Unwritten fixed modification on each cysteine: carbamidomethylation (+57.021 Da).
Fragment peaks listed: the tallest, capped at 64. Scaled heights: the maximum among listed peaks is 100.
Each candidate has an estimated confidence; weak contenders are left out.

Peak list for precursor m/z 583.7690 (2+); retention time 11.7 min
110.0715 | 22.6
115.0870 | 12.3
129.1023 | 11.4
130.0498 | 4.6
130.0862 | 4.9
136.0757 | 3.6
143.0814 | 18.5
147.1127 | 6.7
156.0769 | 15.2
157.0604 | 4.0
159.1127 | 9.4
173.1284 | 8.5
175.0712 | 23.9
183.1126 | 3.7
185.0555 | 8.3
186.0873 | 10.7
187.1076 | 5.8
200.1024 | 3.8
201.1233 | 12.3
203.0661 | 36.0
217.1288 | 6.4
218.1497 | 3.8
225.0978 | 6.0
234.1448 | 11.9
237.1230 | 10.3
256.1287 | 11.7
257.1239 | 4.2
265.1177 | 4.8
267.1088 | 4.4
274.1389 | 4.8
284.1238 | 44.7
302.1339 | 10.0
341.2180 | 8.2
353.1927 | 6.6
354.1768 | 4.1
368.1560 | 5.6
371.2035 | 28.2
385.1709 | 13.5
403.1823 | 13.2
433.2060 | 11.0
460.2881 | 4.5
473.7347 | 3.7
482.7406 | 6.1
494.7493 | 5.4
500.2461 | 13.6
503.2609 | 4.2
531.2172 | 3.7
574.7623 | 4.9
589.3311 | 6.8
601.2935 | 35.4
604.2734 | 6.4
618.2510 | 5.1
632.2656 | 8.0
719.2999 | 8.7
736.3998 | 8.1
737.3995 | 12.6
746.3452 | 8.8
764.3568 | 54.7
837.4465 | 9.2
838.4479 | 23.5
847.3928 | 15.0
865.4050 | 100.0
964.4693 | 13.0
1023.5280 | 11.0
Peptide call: DSVTYTEHSK - 0.99
Mass error: -1.4 ppm; Share of listed intensity explained: 73%; Bonds covered: 8 of 9; From protein: Histone H4 (A0A0F7SLM7); Residues whose order the peaks leave open: D1-S2
Fragment assignments:
immonium H 110.0715
y1-H2O 129.1023
y1-NH3 130.0862
immonium Y 136.0757
y1 147.1127
internal SV-CO 159.1127
internal VT-CO 173.1284
a2 175.0712
internal VT-H2O 183.1126
b2-H2O 185.0555
internal SV 187.1076
internal VT 201.1233
b2 203.0661
internal HS 225.0978
y2 234.1448
internal TY-CO 237.1230
internal TY 265.1177
internal EH 267.1088
a3 274.1389
b3-H2O 284.1238
b3 302.1339
y3-H2O 353.1927
y3-NH3 354.1768
internal TEH 368.1560
y3 371.2035
b4-H2O 385.1709
b4 403.1823
y7^2 433.2060
y8-H2O^2 473.7347
y8^2 482.7406
y4 500.2461
internal YTEH 531.2172
parent-H2O^2 574.7623
y5 601.2935
y6-H2O 746.3452
y6 764.3568
y7-H2O 847.3928
y7 865.4050
y8 964.4693

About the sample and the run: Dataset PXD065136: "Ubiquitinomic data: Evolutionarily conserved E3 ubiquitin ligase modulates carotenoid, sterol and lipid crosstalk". In terms of species, the sample is from Phaffia rhodozyma. Digestion enzyme: trypsin. Instrument used: Q Exactive HF-X. Fragmentation used: HCD.